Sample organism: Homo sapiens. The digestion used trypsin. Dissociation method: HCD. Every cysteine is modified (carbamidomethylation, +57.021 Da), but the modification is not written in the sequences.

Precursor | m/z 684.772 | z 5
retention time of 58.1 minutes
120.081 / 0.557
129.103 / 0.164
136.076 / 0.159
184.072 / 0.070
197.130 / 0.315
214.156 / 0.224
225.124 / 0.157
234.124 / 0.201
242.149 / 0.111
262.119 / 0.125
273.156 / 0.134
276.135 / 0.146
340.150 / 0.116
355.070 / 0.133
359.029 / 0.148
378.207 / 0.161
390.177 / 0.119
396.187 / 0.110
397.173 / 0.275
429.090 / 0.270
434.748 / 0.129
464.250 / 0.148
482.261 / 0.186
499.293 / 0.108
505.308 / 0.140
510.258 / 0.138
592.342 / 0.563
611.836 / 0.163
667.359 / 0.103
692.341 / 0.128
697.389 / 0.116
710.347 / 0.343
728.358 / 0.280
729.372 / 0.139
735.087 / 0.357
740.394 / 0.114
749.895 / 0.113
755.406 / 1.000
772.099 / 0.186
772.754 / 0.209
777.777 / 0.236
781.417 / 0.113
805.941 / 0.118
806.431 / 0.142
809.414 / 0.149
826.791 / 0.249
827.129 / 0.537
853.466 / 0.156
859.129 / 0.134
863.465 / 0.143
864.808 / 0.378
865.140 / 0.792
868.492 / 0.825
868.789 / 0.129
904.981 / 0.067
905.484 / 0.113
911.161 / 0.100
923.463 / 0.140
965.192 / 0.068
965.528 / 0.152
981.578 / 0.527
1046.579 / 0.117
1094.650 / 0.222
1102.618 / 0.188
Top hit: QIDGIGSGVNFQLNNQHKFNILILYSTTRK with an M+1 precursor
Reliability: likely
Other candidates: QIDGIGSGVNFQLN(+0.98)NQHKFNILILYSTTRK (long shot); QIDGIGSGVNFQLNN(+0.98)QHKFNILILYSTTRK (long shot); QIDGIGSGVNFQLNNQHKFN(+0.98)ILILYSTTRK (long shot)
Source protein: F-box only protein 4 (FBXO4, Q9UKT5)
Location: 213-242
Species: Homo sapiens
Annotated peaks, taking the likeliest candidate:
755.406: y6
868.492: y7
865.140: y21^3+i
592.342: y5
120.081: immonium F
827.129: y20^3+i
981.578: y8
864.808: y21^3
735.087: y18^3
710.347: b8-H2O
728.358: b8
397.173: b4-NH3
826.791: y20^3
777.777: y19^3
214.156: a2
1094.650: y9
234.124: int NF-CO
129.103: y1-H2O
378.207: y6^2
136.076: immonium Y
225.124: b2-NH3
809.414: b9-H2O
276.135: int FQ
505.308: y4
923.463: b10-H2O
510.258: b5-NH3
434.748: y7^2
262.119: int NF
390.177: int NFQ
340.150: b3-NH3
697.389: y17^3
242.149: b2
396.187: b4-H2O